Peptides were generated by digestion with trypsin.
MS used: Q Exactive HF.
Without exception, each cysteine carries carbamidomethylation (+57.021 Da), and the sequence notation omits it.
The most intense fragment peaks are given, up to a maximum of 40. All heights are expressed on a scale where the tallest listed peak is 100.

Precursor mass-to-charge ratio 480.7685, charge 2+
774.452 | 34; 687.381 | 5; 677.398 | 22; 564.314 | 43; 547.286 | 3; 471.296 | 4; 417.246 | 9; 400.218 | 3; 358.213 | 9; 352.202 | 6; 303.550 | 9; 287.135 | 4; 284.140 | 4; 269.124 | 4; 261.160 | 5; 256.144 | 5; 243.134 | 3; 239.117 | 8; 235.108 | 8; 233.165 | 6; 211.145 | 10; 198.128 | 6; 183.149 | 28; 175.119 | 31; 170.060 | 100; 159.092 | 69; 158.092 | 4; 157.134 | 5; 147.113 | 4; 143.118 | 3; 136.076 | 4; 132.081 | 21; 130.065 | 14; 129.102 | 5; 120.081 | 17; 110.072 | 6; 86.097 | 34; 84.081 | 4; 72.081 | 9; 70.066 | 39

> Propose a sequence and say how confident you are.
WPIFLER
Confidence: 0.99

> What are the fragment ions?
159.092 (immonium W), 564.314 (y4), 70.066 (immonium P), 86.097 (immonium L/I), 774.452 (y6), 175.119 (y1), 183.149 (internal PI-CO), 677.398 (y5), 120.081 (immonium F), 211.145 (internal PI), 358.213 (internal PIF), 417.246 (y3), 233.165 (internal IF-CO), 256.144 (a2), 261.160 (internal IF), 287.135 (y2-NH3), 284.140 (b2), 158.092 (y1-NH3), 471.296 (internal PIFL), 400.218 (y3-NH3), 243.134 (internal LE), 547.286 (y4-NH3)

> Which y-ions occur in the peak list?
y1, y3, y4, y5 and y6.